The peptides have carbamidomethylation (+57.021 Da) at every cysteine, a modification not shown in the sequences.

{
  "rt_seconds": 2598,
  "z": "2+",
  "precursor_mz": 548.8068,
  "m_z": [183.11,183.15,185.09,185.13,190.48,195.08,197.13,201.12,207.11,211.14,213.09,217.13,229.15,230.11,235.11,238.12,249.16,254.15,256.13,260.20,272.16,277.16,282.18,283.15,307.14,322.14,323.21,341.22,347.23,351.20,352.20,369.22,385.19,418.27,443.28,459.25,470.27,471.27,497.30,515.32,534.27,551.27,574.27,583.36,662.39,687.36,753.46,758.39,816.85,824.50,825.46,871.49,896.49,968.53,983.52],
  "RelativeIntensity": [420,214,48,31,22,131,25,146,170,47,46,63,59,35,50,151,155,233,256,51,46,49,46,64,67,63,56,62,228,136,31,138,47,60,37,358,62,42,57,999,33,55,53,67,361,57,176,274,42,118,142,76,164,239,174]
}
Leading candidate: LSAYFPASLK
Probability: 99%
Not ruled out: none
Monoisotopic mass: 1095.5964 Da
Explained intensity: 56%
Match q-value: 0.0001
Neutral mass: 1095.599 Da
Order taken from the database: L9-K10
Fragment matches: 183.11 -> b(2)-H2O; 201.12 -> b(2); 207.11 -> AY-CO internal; 235.11 -> AY internal; 238.12 -> PAS-H2O internal; 249.16 -> y(5)-H2O(2+); 254.15 -> b(3)-H2O; 256.13 -> PAS internal; 260.20 -> y(2); 272.16 -> b(3); 322.14 -> SAY internal; 347.23 -> y(3); 418.27 -> y(4); 497.30 -> y(5)-H2O; 515.32 -> y(5); 662.39 -> y(6); 825.46 -> y(7); 896.49 -> y(8); 983.52 -> y(9)

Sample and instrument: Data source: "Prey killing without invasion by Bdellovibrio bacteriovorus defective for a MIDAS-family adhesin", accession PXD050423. Experimental condition: organism: Escherichia coli prey with Bdellovibrio bacteriovorus predator; strain: B. bacteriovorus HD100 Δbd0875 on E. coli S17-1; material: empty bdelloplasts enriched by Percoll gradient; genotype: predator deletion of bd0875 (MIDAS adhesin). For digestion, trypsin was used. Setup: Q Exactive, HCD.